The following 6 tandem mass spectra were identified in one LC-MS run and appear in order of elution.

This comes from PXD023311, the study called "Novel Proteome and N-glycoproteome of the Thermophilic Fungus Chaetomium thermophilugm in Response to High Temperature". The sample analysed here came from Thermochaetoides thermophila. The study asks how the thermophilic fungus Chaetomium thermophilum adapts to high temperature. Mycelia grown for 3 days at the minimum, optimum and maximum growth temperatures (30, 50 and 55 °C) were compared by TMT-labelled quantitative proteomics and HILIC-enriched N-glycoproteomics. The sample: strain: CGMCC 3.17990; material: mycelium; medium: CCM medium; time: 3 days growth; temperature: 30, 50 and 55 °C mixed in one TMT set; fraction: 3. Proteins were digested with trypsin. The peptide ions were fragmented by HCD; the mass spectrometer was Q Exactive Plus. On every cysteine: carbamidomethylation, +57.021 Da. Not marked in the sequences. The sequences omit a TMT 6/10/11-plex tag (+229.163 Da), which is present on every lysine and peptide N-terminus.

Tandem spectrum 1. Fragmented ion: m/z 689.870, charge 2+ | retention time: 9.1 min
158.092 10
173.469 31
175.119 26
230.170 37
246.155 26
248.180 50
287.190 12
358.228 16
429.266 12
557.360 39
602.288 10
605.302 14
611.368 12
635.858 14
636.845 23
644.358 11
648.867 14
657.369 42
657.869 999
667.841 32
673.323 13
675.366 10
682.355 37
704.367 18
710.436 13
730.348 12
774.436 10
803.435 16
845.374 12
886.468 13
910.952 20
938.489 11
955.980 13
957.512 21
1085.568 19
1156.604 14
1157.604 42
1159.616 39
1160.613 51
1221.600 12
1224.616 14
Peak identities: {"y1+ +R": 175.119, "y2+ +A": 246.155, "y7+": 605.302, "y8+ +V": 704.367, "y9+ +V": 803.435, "b1+ +G": 287.190, "b2+ +A": 358.228, "b3+ +A": 429.266, "b5+ +M[Oxidation]V": 675.366, "b6+ +V": 774.436, "y1-NH3+": 158.092, "y10-CH4SO+": 886.468, "y11-CH4SO+": 957.512, "b5-CH4SO+": 611.368, "b6-CH4SO+": 710.436, "parent-CH4SO++": 657.869, "cleaved tag": 230.170}
Best match: GAAM[Oxidation]VVGSGGTAR (90%)
Calculated mass: 1377.7237 Da
Backbone bonds with an ion: 8 of 12
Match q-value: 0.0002

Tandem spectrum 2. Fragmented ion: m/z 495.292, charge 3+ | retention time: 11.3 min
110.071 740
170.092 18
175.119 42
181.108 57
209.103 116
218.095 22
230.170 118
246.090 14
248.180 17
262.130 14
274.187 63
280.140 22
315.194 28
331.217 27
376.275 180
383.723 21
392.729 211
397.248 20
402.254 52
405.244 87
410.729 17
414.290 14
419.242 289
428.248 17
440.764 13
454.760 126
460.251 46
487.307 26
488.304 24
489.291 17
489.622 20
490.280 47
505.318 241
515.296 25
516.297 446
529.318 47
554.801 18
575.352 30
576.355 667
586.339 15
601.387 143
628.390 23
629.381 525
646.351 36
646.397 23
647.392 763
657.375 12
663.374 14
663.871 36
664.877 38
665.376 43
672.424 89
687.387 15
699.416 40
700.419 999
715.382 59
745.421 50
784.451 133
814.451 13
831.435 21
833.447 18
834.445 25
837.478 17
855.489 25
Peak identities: {"y1+ +K": 376.275, "y2+ +E": 505.318, "y3+ +A": 576.355, "y4+ +A": 647.392, "y5+ +H": 784.451, "y5++": 392.729, "y6+ +A": 855.489, "y6++": 428.248, "b1+ +T": 331.217, "b2+ +A": 402.254, "b3+ +N": 516.297, "b4+ +L": 629.381, "b5+ +A": 700.419, "b6+ +H": 837.478, "b6++": 419.242, "b7++ +A": 454.760, "b8++ +A": 490.280, "b9++ +E": 554.801, "y2-H2O+": 487.307, "y4-H2O++": 315.194, "y5-H2O++": 383.723, "b6-NH3++": 410.729, "a3+": 488.304, "a4+": 601.387, "a5+": 672.424, "parent-H2O+++": 489.291, "parent-NH3+++": 489.622, "int. AH-CO": 181.108, "int. AH": 209.103, "int. AHA": 280.140, "imm. H": 110.071, "cleaved tag": 230.170}
Best match: TANLAHAAEK (99%)
Calculated mass: 1482.8560 Da
Backbone bonds with an ion: 9 of 9
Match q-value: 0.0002

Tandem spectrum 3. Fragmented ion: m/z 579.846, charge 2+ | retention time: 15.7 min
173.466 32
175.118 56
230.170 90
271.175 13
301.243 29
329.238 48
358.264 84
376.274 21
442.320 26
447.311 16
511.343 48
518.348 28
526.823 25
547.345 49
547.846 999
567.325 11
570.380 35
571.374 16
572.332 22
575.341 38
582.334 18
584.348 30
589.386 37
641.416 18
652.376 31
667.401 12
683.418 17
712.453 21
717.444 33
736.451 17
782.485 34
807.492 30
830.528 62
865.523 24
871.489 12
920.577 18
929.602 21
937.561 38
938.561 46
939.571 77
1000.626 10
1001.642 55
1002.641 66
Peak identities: {"y1+ +R": 175.118, "y5+": 584.348, "y6+ +V": 683.418, "y7+ +V": 782.485, "b3+ +M[Oxidation]VV": 575.341, "b6+ +PQA": 871.489, "y2-NH3+": 271.175, "y5-NH3+": 567.325, "b3-CH4SO+": 511.343, "b5-CH4SO+": 736.451, "b6-CH4SO+": 807.492, "b7-CH4SO+": 920.577, "a3+": 547.345, "parent-CH4SO++": 547.846, "cleaved tag": 230.170}
Best match: M[Oxidation]VVPQALR (90%)
Calculated mass: 1157.6794 Da
Backbone bonds with an ion: 5 of 7
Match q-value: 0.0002
Probable second peptide in the scan: VLQAAAK [z=2] - y1+ 376.274, b2+ 442.320, y2+ 447.311, y3+ 518.348, b3+ 570.380, y4+ 589.386, b4+ 641.416, b5+ 712.453, y5+ 717.444, y6+ 830.528

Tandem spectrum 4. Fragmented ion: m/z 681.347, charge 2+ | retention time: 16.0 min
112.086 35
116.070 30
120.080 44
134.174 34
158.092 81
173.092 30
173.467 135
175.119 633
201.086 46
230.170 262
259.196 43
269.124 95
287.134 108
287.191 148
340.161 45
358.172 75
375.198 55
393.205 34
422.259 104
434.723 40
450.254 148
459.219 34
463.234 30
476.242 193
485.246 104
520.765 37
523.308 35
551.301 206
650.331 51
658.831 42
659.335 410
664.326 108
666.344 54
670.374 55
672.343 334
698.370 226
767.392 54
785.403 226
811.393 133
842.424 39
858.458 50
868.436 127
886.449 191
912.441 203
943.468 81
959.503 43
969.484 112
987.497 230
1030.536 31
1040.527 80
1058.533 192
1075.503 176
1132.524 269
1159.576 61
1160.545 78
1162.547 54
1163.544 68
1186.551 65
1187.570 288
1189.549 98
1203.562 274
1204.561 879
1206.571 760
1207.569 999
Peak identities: {"y1+ +R": 175.119, "y3+ +AE": 375.198, "y4+ +T": 476.242, "y6+ +ST": 664.326, "y7+ +F": 811.393, "y8+ +T": 912.441, "y9+ +Y": 1075.503, "b1+ +G": 287.191, "b2+ +Y": 450.254, "b3+ +T": 551.301, "b4+ +F": 698.370, "b5+ +S": 785.403, "b6+ +T": 886.449, "b7+ +T": 987.497, "b8+ +A": 1058.533, "b9+ +E": 1187.570, "y1-NH3+": 158.092, "y2-NH3+": 287.134, "y3-NH3+": 358.172, "y4-NH3+": 459.219, "b5-H2O+": 767.392, "b6-H2O+": 868.436, "b7-H2O+": 969.484, "b8-H2O+": 1040.527, "a1+": 259.196, "a2+": 422.259, "a3+": 523.308, "a4+": 670.374, "a6+": 858.458, "a7+": 959.503, "a8+": 1030.536, "a9+": 1159.576, "parent-H2O++": 672.343, "int. TA": 173.092, "int. AE": 201.086, "imm. R-NH3": 112.086, "imm. F": 120.080, "cleaved tag": 230.170}
Best match: GYTFSTTAER (99%)
Calculated mass: 1360.6826 Da
Backbone bonds with an ion: 9 of 9
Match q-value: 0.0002

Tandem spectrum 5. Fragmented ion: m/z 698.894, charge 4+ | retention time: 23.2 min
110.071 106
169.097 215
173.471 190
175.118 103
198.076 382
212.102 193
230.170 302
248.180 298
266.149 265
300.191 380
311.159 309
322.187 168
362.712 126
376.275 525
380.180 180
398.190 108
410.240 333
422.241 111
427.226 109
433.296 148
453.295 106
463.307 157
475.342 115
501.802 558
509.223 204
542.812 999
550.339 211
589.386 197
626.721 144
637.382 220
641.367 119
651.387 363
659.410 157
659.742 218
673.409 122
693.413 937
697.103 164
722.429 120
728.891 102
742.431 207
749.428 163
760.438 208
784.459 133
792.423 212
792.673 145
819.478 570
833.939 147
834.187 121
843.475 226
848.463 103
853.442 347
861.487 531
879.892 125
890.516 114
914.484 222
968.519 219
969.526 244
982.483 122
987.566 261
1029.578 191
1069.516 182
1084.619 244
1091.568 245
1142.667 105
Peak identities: {"y1+ +K": 376.275, "y2+ +S": 463.307, "y3+ +S": 550.339, "y4+ +T": 651.387, "y5+ +A": 722.429, "y6+ +P": 819.478, "y6++": 410.240, "y7+ +A": 890.516, "y8+ +P": 987.566, "y9+ +P": 1084.619, "y9++": 542.812, "b5+": 673.409, "b6+ +S": 760.438, "b7+ +T": 861.487, "b9+ +PA": 1029.578, "b10+ +L": 1142.667, "b6-H2O+": 742.431, "b7-H2O+": 843.475, "int. PPA": 266.149, "int. LPNP": 422.241, "cleaved tag": 230.170}
Best match: LAASTSTPALQNLPNPPAPATSSK (99%)
Calculated mass: 2791.5486 Da
Backbone bonds with an ion: 14 of 23
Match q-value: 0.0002

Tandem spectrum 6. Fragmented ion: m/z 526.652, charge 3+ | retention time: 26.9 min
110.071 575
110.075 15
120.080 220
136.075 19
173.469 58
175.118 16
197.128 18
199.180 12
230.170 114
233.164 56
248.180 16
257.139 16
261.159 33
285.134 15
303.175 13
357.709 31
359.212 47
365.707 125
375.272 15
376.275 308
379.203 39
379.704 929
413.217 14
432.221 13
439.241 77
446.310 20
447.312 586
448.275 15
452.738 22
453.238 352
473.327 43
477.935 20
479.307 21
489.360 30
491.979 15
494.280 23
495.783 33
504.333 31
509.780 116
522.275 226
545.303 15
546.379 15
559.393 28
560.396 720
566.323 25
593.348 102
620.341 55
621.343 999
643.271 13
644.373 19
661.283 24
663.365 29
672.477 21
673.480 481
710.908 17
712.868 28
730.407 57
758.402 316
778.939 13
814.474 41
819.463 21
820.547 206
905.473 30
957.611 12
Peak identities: {"y1+ +K": 376.275, "y2+ +A": 447.312, "y3+ +L": 560.396, "y4+ +L": 673.480, "y5+ +F": 820.547, "y6+ +H": 957.611, "y6++": 479.307, "b1+ +E": 359.212, "b2+ +Y": 522.275, "b3+ +V": 621.343, "b4+ +H": 758.402, "b4++": 379.704, "b5+ +F": 905.473, "b5++": 453.238, "b6++ +L": 509.780, "b7++ +L": 566.323, "a2+": 494.280, "a3+": 593.348, "a4+": 730.407, "int. FL-CO": 233.164, "int. HF-CO": 257.139, "int. FL": 261.159, "int. HF": 285.134, "imm. H": 110.071, "imm. F": 120.080, "imm. Y": 136.075, "cleaved tag": 230.170}
Best match: EYVHFLLAK (99%)
Calculated mass: 1576.9383 Da
Backbone bonds with an ion: 8 of 8
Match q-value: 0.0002